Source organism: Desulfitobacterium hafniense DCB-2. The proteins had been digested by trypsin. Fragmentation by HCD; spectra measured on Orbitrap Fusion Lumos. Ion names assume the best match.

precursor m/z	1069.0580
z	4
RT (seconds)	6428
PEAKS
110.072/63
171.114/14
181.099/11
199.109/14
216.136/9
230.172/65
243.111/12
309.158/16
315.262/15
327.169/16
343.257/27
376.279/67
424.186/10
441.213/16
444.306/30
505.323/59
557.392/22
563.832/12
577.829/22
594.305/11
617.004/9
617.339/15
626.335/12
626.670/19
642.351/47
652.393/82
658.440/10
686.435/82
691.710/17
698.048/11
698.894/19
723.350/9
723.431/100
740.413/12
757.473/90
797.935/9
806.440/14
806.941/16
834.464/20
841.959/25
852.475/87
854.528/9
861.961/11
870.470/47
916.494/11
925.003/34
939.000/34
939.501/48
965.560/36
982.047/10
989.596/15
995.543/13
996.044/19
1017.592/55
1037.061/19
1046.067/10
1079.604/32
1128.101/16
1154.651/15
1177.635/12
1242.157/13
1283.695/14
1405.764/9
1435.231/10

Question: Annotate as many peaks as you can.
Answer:
| m/z | ion |
|---|---|
| 376.279 | y1 +K(+229.16) |
| 505.323 | y2 +E |
| 652.393 | y3 +F |
| 723.431 | y4 +A |
| 852.475 | y5 +E |
| 965.560 | y6 +L |
| 1079.604 | y7 +N |
| 1405.764 | y10 +PTQ |
| 343.257 | b1 +(+229.16)-I |
| 444.306 | b2 +T |
| 557.392 | b3 +I |
| 686.435 | b4 +E |
| 757.473 | b5 +A |
| 854.528 | b6 +P |
| 1017.592 | b7 +Y |
| 1154.651 | b8 +H |
| 577.829 | b8^2 |
| 1283.695 | b9 +E |
| 642.351 | b9^2 |
| 698.894 | b10^2 +L |
| 806.440 | b12^2 +TN |
| 841.959 | b13^2 +A |
| 870.470 | b14^2 +G |
| 939.000 | b15^2 +H |
| 626.335 | b15^3 |
| 995.543 | b16^2 +I |
| 1046.067 | b17^2 +T |
| 834.464 | y5-H2O |
| 740.413 | b11-H2O^2 |
| 797.935 | b12-NH3^2 |
| 861.961 | b14-NH3^2 |
| 1037.061 | b17-H2O^2 |
| 315.262 | a1 |
| 658.440 | a4 |
| 989.596 | a7 |
| 171.114 | internal PT-CO |
| 181.099 | internal PT-H2O |
| 199.109 | internal PT |
| 243.111 | internal QN |
| 309.158 | internal PTQ-H2O |
| 327.169 | internal PTQ |
| 441.213 | internal PTQN |
| 110.072 | imm(H) |
| 230.172 | whole tag |
| 626.670 | b15^3 13C |
| 806.941 | b12^2 13C |
| 939.501 | b15^2 13C |
| 996.044 | b16^2 13C |

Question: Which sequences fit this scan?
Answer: {"(+229.16)-ITIEAPYHELTNAGHITYVEVDGDPTQNLEAFEK(+229.16)": "99%"}

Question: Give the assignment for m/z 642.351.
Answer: You are looking at b9^2 at m/z 642.351, which corresponds to the first 9 residues (ITIEAPYHE), charge 2+.

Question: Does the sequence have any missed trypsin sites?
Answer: No.

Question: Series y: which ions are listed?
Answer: y1, y2, y3, y4, y5, y6, y7 and y10.